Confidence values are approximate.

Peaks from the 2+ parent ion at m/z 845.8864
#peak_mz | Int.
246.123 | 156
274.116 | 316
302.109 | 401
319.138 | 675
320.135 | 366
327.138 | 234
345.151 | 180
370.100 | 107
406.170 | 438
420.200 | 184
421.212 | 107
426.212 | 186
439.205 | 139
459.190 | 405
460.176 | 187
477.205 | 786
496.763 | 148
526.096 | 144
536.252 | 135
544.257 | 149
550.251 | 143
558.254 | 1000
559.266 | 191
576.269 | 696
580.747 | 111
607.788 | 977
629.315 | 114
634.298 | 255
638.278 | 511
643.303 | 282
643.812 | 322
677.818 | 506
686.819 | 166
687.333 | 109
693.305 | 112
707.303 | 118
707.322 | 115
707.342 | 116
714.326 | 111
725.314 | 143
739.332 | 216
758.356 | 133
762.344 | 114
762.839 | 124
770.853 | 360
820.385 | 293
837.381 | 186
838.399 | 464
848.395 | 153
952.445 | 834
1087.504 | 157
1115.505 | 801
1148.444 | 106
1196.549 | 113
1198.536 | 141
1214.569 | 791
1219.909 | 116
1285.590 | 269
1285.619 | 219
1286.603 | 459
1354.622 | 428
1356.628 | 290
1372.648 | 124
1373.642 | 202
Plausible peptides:
1. NHSVAESLNYVASWN: 99%
Modifications: none; Calculated mass: 1689.7747 Da; Mass error: -9.7 ppm; Share of listed intensity explained: 73%; Cleavages seen: 8 of 14; Precursor neutral mass: 1689.758 Da; Termini: one end was not made by the enzyme; Order not shown by the fragments: N1-E6, W14-N15
Fragment assignments:
| m/z | ion |
|---|---|
| 246.12 | int. SW-CO |
| 274.12 | int. SW |
| 302.11 | y_2-NH3 |
| 319.14 | y_2 |
| 345.15 | int. ASW |
| 406.17 | y_3 |
| 420.20 | b_4-H2O |
| 459.19 | y_4-H2O |
| 460.18 | y_4-NH3 |
| 477.21 | y_4 |
| 558.25 | b_10++ |
| 576.27 | y_5 |
| 607.79 | b_11++ |
| 634.30 | b_12-H2O++ |
| 638.28 | b_6 |
| 643.30 | b_12++ |
| 677.82 | b_13-H2O++ |
| 686.82 | b_13++ |
| 707.30 | b_7-H2O |
| 725.31 | b_7 |
| 739.33 | y_6 |
| 770.85 | b_14-H2O++ |
| 820.39 | b_8-H2O |
| 837.38 | precursor-NH3++ |
| 838.40 | b_8 |
| 952.45 | b_9 |
| 1087.50 | a_10 |
| 1115.51 | b_10 |
| 1196.55 | b_11-H2O |
| 1214.57 | b_11 |
| 1285.62 | b_12 |
| 1354.62 | b_13-H2O |
| 1372.65 | b_13 |
| 1373.64 | b_13 iso1 |

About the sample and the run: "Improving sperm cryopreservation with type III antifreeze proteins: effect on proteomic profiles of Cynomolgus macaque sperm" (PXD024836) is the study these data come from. Sample conditions: organism: Macaca fascicularis; material: sperm. Proteolytic enzyme: trypsin. Acquired on timsTOF Pro.